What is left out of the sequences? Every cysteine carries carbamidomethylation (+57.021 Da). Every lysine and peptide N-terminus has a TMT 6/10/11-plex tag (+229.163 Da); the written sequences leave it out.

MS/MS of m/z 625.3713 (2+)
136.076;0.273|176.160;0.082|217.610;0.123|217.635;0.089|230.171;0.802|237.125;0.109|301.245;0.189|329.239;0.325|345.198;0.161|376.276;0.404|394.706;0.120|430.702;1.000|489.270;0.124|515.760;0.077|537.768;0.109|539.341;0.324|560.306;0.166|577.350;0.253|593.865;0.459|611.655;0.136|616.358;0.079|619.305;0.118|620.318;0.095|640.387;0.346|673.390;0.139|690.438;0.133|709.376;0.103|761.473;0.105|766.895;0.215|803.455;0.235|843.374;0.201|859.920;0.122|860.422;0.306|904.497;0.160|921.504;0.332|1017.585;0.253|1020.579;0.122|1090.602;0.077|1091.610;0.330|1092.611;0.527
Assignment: VCALGGSK [0.99]
PTMs: only the fixed ones
Theoretical neutral mass: 1248.7266 Da
Error: +1.2 ppm
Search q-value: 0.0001
Protein match: WD repeat-containing protein 1 (Wdr1, Q5RKI0)
Residues: 224-231
Interpreted peaks: 230.17 (intact tag), 301.25 (a1), 329.24 (b1), 376.28 (y1), 489.27 (b2), 560.31 (b3), 577.35 (y4), 673.39 (b4), 690.44 (y5), 761.47 (y6), 921.50 (y7)

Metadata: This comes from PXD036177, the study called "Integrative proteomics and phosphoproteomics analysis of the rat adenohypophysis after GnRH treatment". Derived from Rattus norvegicus. Sample conditions: material: adenohypophysis; multiplexed conditions: negative control and GnRH (gonadorelin) treated. Peptides were generated by digestion with trypsin. Peptides were fragmented with HCD and the spectra were recorded on Q Exactive HF.